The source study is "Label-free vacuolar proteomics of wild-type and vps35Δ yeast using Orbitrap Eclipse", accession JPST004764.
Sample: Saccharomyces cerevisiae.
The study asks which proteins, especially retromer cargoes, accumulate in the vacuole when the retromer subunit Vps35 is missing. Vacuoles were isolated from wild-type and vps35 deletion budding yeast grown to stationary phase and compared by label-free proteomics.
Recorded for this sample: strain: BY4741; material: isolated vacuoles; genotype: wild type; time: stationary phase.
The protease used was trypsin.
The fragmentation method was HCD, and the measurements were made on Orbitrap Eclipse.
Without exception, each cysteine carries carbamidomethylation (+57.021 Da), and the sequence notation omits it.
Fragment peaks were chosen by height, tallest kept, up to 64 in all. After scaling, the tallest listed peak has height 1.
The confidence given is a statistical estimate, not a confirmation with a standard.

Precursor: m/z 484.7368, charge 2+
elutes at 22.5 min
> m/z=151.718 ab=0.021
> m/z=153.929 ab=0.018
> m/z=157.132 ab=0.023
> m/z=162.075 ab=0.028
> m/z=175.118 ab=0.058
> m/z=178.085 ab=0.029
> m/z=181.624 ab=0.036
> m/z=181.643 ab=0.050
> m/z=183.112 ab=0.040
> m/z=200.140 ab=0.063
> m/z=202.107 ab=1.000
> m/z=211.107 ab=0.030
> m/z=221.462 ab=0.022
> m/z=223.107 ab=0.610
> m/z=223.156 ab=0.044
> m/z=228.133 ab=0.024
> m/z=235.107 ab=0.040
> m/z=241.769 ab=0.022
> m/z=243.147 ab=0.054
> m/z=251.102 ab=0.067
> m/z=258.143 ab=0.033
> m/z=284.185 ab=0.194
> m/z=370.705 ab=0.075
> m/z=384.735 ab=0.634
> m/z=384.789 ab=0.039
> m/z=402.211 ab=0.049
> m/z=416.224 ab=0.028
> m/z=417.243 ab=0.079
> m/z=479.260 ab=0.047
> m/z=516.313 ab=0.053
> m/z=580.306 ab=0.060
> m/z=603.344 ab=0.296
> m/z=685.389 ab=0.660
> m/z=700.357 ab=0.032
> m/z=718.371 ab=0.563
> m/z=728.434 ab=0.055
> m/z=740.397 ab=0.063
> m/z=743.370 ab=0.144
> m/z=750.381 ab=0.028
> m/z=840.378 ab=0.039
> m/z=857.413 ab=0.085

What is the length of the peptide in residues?
The peptide has 8 residues.

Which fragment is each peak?
223.107 a2 | 718.371 y6 | 603.344 y5 | 417.243 y3 | 251.102 b2 | 175.118 y1 | 516.313 y4 | 700.357 y6-H2O

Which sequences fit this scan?
SYDSVLER (99%)